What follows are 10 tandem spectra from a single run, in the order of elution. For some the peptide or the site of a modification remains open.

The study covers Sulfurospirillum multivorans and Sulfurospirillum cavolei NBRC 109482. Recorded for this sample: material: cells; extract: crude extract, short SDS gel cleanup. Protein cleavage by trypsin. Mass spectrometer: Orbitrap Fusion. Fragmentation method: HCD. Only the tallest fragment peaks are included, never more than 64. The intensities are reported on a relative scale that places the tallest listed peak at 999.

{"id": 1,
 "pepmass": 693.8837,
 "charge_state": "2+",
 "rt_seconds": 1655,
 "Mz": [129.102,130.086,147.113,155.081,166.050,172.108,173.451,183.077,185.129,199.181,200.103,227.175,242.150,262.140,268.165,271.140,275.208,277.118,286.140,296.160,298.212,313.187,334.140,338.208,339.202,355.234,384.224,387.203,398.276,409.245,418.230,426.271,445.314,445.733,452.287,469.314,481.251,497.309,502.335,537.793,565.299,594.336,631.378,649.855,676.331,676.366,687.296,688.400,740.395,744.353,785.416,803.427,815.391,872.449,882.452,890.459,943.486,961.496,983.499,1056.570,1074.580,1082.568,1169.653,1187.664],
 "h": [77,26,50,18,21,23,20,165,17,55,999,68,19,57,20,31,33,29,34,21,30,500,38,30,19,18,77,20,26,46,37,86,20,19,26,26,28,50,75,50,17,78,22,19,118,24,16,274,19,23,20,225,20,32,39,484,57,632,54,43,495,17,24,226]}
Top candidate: AQILASN(+0.98)GEGGLKK [almost certain]
Marked peaks: 129.102 is y1-H2O, 130.086 is y1-NH3, 147.113 is y1, 172.108 is a2, 183.077 is b2-NH3, 185.129 is int. LA, 199.181 is int. IL-CO, 200.103 is b2, 227.175 is int. IL, 242.150 is int. QI, 275.208 is y2, 296.160 is b3-NH3, 298.212 is int. ILA, 313.187 is b3, 355.234 is int. QIL, 398.276 is a4, 409.245 is b4-NH3, 426.271 is b4, 445.314 is y4, 445.733 is y9++, 469.314 is a5, 481.251 is y10++, 497.309 is b5, 502.335 is y5, 537.793 is y11++, 594.336 is y12++, 631.378 is y6, 649.855 is y13-NH3++, 688.400 is y7, 785.416 is y8-H2O, 803.427 is y8, 872.449 is y9-H2O, 890.459 is y9, 943.486 is y10-H2O, 961.496 is y10, 1056.570 is y11-H2O, 1074.580 is y11, 1169.653 is y12-H2O, 1187.664 is y12

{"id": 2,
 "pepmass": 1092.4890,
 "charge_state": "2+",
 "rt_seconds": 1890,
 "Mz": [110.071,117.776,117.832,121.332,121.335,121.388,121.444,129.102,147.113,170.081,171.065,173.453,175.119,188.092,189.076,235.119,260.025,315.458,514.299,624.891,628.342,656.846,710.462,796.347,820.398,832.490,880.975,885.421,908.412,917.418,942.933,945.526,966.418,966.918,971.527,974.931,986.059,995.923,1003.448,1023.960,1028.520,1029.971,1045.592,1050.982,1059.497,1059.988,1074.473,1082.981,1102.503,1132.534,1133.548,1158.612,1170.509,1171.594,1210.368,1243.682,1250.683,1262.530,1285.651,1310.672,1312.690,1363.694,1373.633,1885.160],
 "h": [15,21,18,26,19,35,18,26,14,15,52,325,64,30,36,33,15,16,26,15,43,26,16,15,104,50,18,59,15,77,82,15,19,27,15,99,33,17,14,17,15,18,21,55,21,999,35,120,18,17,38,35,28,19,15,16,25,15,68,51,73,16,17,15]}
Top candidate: HPDIEAM(+15.99)RDESEENPIER as its M+1 isotope [highly likely]
Marked peaks: 110.071 is immonium H, 175.119 is y1, 235.119 is b2, 514.299 is y4, 628.342 is y5, 796.347 is y13++, 885.421 is y15-CH4SO++, 908.412 is y15-H2O++, 917.418 is y15++, 942.933 is y16-CH4SO++, 966.418 is y16-NH3++, 966.918 is y16-NH3++ isotope, 974.931 is y16++, 995.923 is b17-H2O++, 1059.988 is parent-CH4SO++, 1082.981 is parent-H2O++, 1102.503 is y9, 1373.633 is y11

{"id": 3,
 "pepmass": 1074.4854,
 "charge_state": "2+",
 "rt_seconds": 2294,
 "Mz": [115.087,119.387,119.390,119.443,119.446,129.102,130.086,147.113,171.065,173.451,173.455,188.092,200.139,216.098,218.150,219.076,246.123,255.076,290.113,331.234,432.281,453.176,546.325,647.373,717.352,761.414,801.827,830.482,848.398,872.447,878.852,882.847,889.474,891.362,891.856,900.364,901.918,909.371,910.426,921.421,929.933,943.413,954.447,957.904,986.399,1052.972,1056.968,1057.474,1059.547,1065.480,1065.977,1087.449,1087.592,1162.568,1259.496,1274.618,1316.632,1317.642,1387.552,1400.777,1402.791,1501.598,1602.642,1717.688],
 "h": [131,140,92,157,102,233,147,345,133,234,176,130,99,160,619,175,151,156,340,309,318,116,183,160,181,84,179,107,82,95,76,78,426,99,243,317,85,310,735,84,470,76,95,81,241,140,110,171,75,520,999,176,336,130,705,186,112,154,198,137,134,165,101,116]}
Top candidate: AW(+31.99)YFDRDTGDQNTNTLAK [highly likely]
Marked peaks: 129.102 is y1-H2O, 130.086 is y1-NH3, 147.113 is y1, 200.139 is y2-H2O, 216.098 is int. NT, 218.150 is y2, 290.113 is b2, 331.234 is y3, 432.281 is y4, 453.176 is b3, 546.325 is y5, 647.373 is y6, 717.352 is y13++, 761.414 is y7, 801.827 is b13++, 848.398 is y15++, 872.447 is y8-NH3, 889.474 is y8, 900.364 is b15-H2O++, 909.371 is b15++, 921.421 is y16-NH3++, 929.933 is y16++, 986.399 is b7, 1065.480 is parent-H2O++, 1065.977 is parent-NH3++, 1087.449 is b8, 1162.568 is y11, 1259.496 is b10, 1387.552 is b11, 1501.598 is b12, 1602.642 is b13

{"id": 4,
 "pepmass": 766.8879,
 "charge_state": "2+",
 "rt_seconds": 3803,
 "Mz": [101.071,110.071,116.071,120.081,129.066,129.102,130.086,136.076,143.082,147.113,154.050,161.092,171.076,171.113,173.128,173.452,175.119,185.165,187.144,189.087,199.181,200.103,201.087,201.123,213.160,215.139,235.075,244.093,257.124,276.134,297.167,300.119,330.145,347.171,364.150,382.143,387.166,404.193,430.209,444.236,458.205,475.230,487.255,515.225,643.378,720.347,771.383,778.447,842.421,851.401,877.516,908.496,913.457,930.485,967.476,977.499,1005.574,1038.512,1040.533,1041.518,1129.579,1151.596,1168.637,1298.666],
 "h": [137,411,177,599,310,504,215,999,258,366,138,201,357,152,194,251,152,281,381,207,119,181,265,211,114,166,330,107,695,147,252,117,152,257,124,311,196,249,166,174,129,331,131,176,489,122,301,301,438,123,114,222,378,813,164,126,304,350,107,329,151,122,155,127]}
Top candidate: EAYYGAVGALNYLK as its M+1 isotope [more likely than not]
Marked peaks: 129.102 is y1-H2O, 130.086 is y1-NH3, 136.076 is immonium Y, 147.113 is y1, 201.087 is b2, 364.150 is b3, 778.447 is y7, 877.516 is y8, 1005.574 is y10, 1168.637 is y11

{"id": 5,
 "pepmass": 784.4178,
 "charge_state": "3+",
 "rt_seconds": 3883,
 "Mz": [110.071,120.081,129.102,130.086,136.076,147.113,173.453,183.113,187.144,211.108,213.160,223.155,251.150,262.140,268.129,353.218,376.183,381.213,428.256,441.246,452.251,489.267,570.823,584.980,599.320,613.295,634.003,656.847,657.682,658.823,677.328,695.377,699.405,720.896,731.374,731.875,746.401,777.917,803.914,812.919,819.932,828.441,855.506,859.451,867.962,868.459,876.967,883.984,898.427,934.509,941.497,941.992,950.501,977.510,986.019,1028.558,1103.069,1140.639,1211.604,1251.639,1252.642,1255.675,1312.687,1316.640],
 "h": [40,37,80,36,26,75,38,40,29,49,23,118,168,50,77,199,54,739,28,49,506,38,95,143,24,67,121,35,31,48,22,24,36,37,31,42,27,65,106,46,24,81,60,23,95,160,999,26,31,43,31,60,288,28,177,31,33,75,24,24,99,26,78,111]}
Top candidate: IN(-17.03)GLAFPTNKGDGLDRPILNDK [more likely than not]
Marked peaks: 120.081 is immonium F, 129.102 is y1-H2O, 130.086 is y1-NH3, 147.113 is y1, 183.113 is a2, 211.108 is b2, 262.140 is y2, 268.129 is b3, 353.218 is a4, 376.183 is y3, 381.213 is b4, 428.256 is y7++, 441.246 is int. PTNK, 452.251 is b5, 489.267 is y4, 570.823 is y10++, 599.320 is b6, 613.295 is int. PTNKGD, 656.847 is y12++, 695.377 is y19+++, 699.405 is y6, 720.896 is y13++, 777.917 is y14++, 819.932 is y15-NH3++, 828.441 is y15++, 855.506 is y7, 867.962 is y16-H2O++, 868.459 is y16-NH3++, 876.967 is y16++, 941.497 is y17-H2O++, 941.992 is y17-NH3++, 950.501 is y17++, 977.510 is y18-NH3++, 986.019 is y18++, 1103.069 is b21++, 1140.639 is y10, 1211.604 is b12, 1255.675 is y11, 1312.687 is y12

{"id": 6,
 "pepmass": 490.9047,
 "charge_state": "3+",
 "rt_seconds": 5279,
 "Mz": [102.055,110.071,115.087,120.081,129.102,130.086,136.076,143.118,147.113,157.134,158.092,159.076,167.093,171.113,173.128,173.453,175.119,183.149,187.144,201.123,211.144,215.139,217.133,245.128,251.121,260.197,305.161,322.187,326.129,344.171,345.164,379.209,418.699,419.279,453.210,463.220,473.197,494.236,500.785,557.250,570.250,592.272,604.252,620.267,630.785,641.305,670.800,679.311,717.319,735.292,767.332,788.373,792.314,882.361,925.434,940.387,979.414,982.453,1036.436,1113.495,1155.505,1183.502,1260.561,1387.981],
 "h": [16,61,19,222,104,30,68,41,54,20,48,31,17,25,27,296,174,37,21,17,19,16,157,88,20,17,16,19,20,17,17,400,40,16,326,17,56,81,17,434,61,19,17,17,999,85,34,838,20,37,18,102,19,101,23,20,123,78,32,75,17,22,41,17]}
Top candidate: IPFMH(+57.02)FFDGFR [about even]; IPFM(+57.02)HFFDGFR [less likely]
Marked peaks under the best match: 110.071 is immonium H, 120.081 is immonium F, 158.092 is y1-NH3, 175.119 is y1, 183.149 is a2, 211.144 is b2, 217.133 is int. PF-CO, 245.128 is int. PF, 305.161 is y2-NH3, 322.187 is y2, 326.129 is int. MH(+57.02), 379.209 is y3, 453.210 is y10+++, 473.197 is int. FMH(+57.02), 494.236 is y4, 557.250 is y8++, 570.250 is int. PFMH(+57.02), 604.252 is int. H(+57.02)FFD, 620.267 is int. FMH(+57.02)F, 630.785 is y9++, 641.305 is y5, 670.800 is y10-NH3++, 679.311 is y10++, 717.319 is int. PFMH(+57.02)F, 788.373 is y6, 982.453 is y7, 1113.495 is y8, 1260.561 is y9

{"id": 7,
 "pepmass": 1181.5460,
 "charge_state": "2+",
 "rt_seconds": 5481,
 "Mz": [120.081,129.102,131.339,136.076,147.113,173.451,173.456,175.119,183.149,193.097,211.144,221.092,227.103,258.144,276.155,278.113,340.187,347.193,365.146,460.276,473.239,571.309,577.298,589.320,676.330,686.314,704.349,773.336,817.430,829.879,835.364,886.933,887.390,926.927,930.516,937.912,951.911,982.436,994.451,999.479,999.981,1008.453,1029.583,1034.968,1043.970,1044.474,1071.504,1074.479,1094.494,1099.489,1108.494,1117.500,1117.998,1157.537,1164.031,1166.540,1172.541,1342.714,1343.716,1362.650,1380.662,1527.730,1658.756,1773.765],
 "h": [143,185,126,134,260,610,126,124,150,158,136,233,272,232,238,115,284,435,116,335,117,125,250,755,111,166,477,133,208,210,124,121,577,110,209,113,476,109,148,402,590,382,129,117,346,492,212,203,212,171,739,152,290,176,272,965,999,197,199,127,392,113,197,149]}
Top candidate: GYGSPEIMFPSEVLIDELAEK plus a calcium ion in place of two protons (+37.947 Da), site not determined [highly likely]
Marked peaks: 120.081 is immonium F, 129.102 is y1-H2O, 136.076 is immonium Y, 147.113 is y1, 193.097 is a2, 221.092 is b2, 227.103 is int. PE, 258.144 is y2-H2O, 276.155 is y2, 278.113 is b3, 340.187 is int. PEI, 347.193 is y3, 365.146 is b4, 460.276 is y4, 571.309 is y5-H2O, 589.320 is y5, 686.314 is b7-H2O, 704.349 is y6, 817.430 is y7, 829.879 is y14++, 835.364 is b8, 930.516 is y8, 982.436 is b9, 999.479 is y17++, 999.981 is y17++ isotope, 1029.583 is y9, 1071.504 is y19++, 1172.541 is parent-H2O++, 1362.650 is y12-H2O, 1380.662 is y12, 1527.730 is y13, 1658.756 is b15, 1773.765 is b16

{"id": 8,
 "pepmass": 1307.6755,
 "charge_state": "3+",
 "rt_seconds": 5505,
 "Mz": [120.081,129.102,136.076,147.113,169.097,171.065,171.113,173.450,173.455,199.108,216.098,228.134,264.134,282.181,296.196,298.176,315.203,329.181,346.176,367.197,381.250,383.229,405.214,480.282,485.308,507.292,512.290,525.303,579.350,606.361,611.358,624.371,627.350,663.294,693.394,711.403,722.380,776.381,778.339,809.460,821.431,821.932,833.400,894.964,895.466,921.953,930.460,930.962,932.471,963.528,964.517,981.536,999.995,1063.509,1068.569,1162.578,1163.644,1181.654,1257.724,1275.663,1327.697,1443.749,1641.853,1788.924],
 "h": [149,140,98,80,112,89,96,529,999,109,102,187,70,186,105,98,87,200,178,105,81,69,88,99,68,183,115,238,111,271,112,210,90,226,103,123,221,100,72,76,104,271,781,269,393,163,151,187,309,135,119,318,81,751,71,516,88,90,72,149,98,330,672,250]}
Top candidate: LNTPVVSGNVSLYNETNGVGVFP(+15.99)TPAIVMVGLNDDATK as its M+2 isotope [highly likely]
Marked peaks: 120.081 is immonium F, 129.102 is y1-H2O, 136.076 is immonium Y, 147.113 is y1, 169.097 is int. PA, 171.113 is int. GL, 199.108 is int. TP, 216.098 is int. NT, 228.134 is b2, 282.181 is int. PAI, 296.196 is int. PVV, 298.176 is int. TPV, 329.181 is b3, 381.250 is int. PAIV, 383.229 is int. PVVS, 507.292 is b5-H2O, 512.290 is int. PAIVM, 525.303 is b5, 606.361 is b6-H2O, 611.358 is int. PAIVMV, 624.371 is b6, 663.294 is y6, 693.394 is b7-H2O, 711.403 is b7, 722.380 is y14++, 776.381 is y7, 833.400 is y8, 932.471 is y9, 963.528 is b10-H2O, 964.517 is b10-NH3, 981.536 is b10, 1063.509 is y10, 1068.569 is b11, 1162.578 is y11, 1163.644 is b12-H2O, 1181.654 is b12, 1275.663 is y12, 1327.697 is b13-NH3, 1443.749 is y14

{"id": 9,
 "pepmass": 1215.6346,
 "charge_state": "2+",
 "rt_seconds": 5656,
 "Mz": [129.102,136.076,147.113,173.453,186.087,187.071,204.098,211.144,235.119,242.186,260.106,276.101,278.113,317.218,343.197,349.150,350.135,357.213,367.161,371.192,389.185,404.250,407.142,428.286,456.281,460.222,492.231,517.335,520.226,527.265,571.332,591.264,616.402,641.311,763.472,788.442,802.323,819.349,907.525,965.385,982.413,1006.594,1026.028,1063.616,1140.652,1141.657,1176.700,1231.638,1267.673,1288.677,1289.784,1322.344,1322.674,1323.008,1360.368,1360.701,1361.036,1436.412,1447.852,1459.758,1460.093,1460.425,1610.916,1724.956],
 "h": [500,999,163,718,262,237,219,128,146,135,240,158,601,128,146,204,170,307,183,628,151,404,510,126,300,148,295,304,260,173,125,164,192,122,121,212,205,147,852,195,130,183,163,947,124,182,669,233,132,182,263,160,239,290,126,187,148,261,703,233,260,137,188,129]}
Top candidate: M(+15.99)AGMIANNYGTILGVGSFVLSAVK as its M+1 isotope [about even]; MAGM(+15.99)IANNYGTILGVGSFVLSAVK as its M+1 isotope [about even]
Marked peaks under the best match: 129.102 is y1-H2O, 136.076 is immonium Y, 147.113 is y1, 186.087 is int. AN, 260.106 is int. AGM, 276.101 is b3, 278.113 is int. NY, 317.218 is y3, 404.250 is y4, 407.142 is b4, 492.231 is a5, 517.335 is y5, 520.226 is b5, 527.265 is b6-CH4SO, 591.264 is b6, 616.402 is y6, 641.311 is b7-CH4SO, 763.472 is y7, 802.323 is b8-NH3, 819.349 is b8, 907.525 is y9, 965.385 is b9-NH3, 982.413 is b9, 1006.594 is y10, 1063.616 is y11, 1176.700 is y12, 1289.784 is y13, 1447.852 is y15, 1610.916 is y16, 1724.956 is y17

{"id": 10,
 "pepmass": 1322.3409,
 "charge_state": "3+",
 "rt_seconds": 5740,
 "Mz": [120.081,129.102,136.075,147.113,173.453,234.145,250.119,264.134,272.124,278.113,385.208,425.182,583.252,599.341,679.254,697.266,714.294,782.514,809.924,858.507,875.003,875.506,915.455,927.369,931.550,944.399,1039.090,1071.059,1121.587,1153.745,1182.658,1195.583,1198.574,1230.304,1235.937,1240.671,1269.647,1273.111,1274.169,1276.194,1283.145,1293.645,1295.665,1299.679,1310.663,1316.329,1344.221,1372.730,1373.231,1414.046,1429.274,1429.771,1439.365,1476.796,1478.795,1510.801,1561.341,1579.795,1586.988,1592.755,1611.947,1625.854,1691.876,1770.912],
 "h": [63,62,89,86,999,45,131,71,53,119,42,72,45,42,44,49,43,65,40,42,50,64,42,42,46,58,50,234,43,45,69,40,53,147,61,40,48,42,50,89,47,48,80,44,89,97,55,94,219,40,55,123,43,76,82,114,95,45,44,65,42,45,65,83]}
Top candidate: NYFGTMMVYLGHADGMVSGAIHTTQETIRPALQIIK as its M+1 isotope [highly likely]
Marked peaks: 120.081 is immonium F, 129.102 is y1-H2O, 136.075 is immonium Y, 147.113 is y1, 250.119 is a2, 278.113 is b2, 425.182 is b3, 583.252 is b5, 697.266 is b6-NH3, 714.294 is b6, 782.514 is y7, 875.003 is y15++, 875.506 is y15++ isotope, 927.369 is b8-NH3, 931.550 is y16++, 944.399 is b8, 1039.090 is y19++, 1182.658 is y22++, 1316.329 is parent-NH3+++, 1344.221 is y25++, 1372.730 is y26++, 1373.231 is y26++ isotope, 1429.274 is y27++, 1429.771 is y27++ isotope, 1510.801 is y28++, 1611.947 is y14, 1625.854 is y30++